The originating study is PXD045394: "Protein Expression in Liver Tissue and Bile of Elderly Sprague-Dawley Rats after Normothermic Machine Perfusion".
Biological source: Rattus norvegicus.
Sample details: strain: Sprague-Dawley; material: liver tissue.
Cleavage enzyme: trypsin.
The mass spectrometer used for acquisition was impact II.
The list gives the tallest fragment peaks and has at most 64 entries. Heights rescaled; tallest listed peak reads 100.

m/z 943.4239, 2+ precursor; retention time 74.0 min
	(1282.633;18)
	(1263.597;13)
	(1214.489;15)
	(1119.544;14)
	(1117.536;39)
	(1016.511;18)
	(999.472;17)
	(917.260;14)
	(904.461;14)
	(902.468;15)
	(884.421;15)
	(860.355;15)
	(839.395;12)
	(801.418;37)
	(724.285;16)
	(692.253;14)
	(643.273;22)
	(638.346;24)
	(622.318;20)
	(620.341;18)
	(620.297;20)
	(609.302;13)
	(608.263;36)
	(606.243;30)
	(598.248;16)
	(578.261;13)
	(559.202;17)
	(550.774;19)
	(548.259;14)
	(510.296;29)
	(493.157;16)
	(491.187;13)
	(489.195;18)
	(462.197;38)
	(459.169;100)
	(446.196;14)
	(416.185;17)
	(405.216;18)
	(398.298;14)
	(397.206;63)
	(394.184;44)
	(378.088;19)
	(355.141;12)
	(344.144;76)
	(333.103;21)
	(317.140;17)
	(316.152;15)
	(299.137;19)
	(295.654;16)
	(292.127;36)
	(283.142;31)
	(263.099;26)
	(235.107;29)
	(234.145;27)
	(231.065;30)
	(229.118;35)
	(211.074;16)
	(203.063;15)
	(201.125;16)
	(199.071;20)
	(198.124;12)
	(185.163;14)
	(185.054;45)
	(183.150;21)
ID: DDLDFYTNTYQIYSK
How sure: confident, 99%
Calculated mass: 1884.8418 Da
Mass error: -4.5 ppm
Matched intensity: 40%
Cleavages seen: 12 of 14
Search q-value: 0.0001
From protein: Glycine N-acyltransferase (Glyat, Q5PQT3)
Protein's organism: Rattus norvegicus
Fragment assignments: y2 (234.145), y3 (397.206), y4 (510.296), y5 (638.346), y6 (801.418), y7 (902.468), y8 (1016.511), y9 (1117.536), b2 (231.065), b3 (344.144), b4 (459.169), b5 (606.243), y5-H2O (620.341), y8-NH3 (999.472), y9-NH3^2 (550.774), y10-NH3 (1263.597), a2 (203.063), a3 (316.152), internal YQI (405.216)